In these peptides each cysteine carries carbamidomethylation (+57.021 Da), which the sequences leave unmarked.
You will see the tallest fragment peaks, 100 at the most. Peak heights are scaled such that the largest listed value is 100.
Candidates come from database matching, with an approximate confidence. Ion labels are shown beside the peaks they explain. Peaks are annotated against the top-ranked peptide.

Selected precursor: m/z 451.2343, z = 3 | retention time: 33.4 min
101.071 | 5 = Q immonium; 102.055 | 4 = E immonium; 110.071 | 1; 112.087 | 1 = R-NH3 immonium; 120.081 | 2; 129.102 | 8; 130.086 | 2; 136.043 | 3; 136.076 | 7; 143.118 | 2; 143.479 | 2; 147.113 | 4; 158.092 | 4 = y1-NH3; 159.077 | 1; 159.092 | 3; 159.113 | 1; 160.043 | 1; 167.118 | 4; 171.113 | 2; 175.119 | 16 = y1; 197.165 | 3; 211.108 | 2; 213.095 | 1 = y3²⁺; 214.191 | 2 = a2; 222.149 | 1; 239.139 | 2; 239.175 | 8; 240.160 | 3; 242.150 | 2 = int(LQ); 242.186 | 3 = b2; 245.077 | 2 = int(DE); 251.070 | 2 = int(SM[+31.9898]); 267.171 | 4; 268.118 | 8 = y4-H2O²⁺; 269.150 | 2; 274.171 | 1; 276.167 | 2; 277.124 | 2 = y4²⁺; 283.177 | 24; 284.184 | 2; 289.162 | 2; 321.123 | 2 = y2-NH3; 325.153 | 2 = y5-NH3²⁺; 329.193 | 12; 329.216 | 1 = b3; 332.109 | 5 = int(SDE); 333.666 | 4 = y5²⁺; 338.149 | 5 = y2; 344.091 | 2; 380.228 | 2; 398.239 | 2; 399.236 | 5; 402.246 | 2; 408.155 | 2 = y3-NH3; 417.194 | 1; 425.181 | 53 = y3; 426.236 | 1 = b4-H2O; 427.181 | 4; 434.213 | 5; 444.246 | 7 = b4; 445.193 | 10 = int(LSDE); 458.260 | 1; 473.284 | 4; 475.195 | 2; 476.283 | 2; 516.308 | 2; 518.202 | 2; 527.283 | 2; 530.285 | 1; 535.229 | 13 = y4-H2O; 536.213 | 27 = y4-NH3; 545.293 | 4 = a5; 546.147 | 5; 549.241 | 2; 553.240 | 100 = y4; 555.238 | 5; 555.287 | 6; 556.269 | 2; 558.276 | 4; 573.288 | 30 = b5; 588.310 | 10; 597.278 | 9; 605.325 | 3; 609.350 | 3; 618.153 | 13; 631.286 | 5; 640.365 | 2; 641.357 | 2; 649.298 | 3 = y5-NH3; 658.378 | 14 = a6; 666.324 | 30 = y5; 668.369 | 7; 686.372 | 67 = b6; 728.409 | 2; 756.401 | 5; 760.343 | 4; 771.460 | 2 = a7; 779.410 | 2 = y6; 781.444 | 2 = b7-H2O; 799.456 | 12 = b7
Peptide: KLSDELLQSM[+31.9898]R
Estimated confidence: high, 90%
PTMs: dioxidation on M10 | Molecular formula: C55H98N16O21S | Intensity explained: 66% | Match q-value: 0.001 | Organism: Caenorhabditis elegans | Measured neutral mass: 1350.681 Da | Order taken from the database: K1-L2

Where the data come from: Origin (species): Caenorhabditis elegans. The protein sample was treated with trypsin for digestion. Tandem mass spectra were obtained on Orbitrap Ascend.